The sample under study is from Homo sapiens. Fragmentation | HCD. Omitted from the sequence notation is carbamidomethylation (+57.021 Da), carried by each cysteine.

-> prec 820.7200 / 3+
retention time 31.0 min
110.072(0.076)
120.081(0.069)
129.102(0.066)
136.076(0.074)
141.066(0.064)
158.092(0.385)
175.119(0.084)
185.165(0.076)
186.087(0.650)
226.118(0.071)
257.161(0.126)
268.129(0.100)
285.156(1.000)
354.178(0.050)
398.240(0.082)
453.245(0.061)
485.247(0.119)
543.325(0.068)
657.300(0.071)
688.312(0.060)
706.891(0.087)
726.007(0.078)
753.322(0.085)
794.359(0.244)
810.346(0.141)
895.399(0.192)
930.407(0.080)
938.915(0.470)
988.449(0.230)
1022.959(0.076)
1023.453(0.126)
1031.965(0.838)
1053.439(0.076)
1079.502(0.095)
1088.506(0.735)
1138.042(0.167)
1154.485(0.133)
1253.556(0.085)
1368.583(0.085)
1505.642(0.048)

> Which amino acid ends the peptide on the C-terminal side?
Arginine, i.e. R.

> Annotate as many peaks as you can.
110.072,imm H
120.081,imm F
136.076,imm Y
158.092,a2
175.119,y1
186.087,b2
257.161,a3
268.129,b3-NH3
285.156,b3
398.240,b4
485.247,y3
657.300,y5
726.007,y20+++
753.322,y13++
794.359,y6
810.346,y14++
895.399,y16++
930.407,y17-NH3++
938.915,y17++
1022.959,y19-H2O++
1023.453,y19-NH3++
1031.965,y19++
1053.439,y9
1079.502,y20-H2O++
1088.506,y20++
1138.042,y21++
1154.485,y10
1253.556,y11
1368.583,y12
1505.642,y13

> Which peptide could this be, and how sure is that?
- NAVISVSGINHDVTSGDHGDYFR, probability 99%